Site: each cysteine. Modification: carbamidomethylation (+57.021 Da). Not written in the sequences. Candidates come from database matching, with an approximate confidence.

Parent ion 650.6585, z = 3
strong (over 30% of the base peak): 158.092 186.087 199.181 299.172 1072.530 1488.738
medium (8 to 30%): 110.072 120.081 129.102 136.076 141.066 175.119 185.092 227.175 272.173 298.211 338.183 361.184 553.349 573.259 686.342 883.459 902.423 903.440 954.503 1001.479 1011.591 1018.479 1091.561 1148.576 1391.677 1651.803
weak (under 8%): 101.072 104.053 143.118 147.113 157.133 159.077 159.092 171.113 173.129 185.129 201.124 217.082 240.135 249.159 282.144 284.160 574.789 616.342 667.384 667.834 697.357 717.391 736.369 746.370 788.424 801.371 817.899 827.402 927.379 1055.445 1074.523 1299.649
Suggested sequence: NAIYPGWGHASENPALPR (secure)
Chemical formula: C88H128N26O25
Theoretical neutral mass: 1948.9544 Da
Precursor mass error: -0.4 ppm
Explained intensity: 54%
Backbone bonds with an ion: 13 of 17
From protein: Acetyl-CoA carboxylase, putative (Tb08.10K10.720, Q57YR7)
Neutral mass: 1948.954 Da
Identified fragments: 175.119 = y1, 272.173 = y2, 553.349 = y5, 667.384 = y6, 883.459 = y8, 954.503 = y9, 1091.561 = y10, 1148.576 = y11, 574.789 = y11^2, 667.834 = y12^2, 1391.677 = y13, 1488.738 = y14, 1651.803 = y15, 186.087 = b2, 299.172 = b3, 1074.523 = y10-NH3, 736.369 = y14-NH3^2, 817.899 = y15-NH3^2, 282.144 = b3-NH3, 158.092 = a2, 141.066 = internal-AS-H2O, 157.133 = internal-AI-CO, 159.077 = internal-AS, 185.129 = internal-AI, 217.082 = internal-SE, 110.072 = imm. H, 136.076 = imm. Y, 159.092 = imm. W

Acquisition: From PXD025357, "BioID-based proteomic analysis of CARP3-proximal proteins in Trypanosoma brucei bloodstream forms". Sample origin: Trypanosoma brucei. The study asks which proteins lie close to the flagellar tip protein CARP3, which is needed for social motility and tsetse fly salivary gland colonization in Trypanosoma brucei. The protease here was trypsin. Tandem mass spectra were obtained on Q Exactive. Where isotope peaks gave a fragment's charge, it was converted to its singly charged m/z.